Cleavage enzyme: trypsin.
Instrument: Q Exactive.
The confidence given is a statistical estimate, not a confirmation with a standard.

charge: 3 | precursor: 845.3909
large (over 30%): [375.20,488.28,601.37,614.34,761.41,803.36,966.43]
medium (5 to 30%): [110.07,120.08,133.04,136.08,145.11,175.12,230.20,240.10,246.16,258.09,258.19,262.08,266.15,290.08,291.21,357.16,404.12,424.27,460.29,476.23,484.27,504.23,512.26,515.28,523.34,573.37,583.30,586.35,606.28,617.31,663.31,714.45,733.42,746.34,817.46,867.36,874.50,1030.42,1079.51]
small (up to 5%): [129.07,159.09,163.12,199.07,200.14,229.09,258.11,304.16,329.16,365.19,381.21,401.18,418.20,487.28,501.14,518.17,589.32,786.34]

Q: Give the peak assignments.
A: 120.08 [immonium F] | 133.04 [immonium C(cam)] | 136.08 [immonium Y] | 145.11 [whole tag] | 175.12 [y1] | 230.20 [a1] | 258.19 [b1] | 262.08 [internal GM(+15.99)G] | 304.16 [y2] | 357.16 [internal PC(+57.02)V] | 401.18 [y3-NH3] | 404.12 [internal C(+57.02)EN] | 418.20 [y3] | 487.28 [a3] | 504.23 [internal PC(+57.02)VF] | 515.28 [b3] | 518.17 [internal C(+57.02)ENN] | 586.35 [a4] | 606.28 [y5] | 614.34 [b4] | 617.31 [internal PC(+57.02)VFI] | 663.31 [y6] | 733.42 [a5] | 746.34 [y7-CH4SO] | 761.41 [b5] | 803.36 [y8-CH4SO] | 867.36 [y8] | 874.50 [b6] | 966.43 [y9-CH4SO] | 1030.42 [y9] | 1079.51 [y10-CH4SO]

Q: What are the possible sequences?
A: (+144.10)-LPC(+57.02)VFIC(+57.02)ENNLYGM(+15.99)GTSNER (99%)

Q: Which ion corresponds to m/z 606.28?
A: The ion observed at m/z 606.28 is y5. It represents the last 5 residues (TSNER), charge 1+.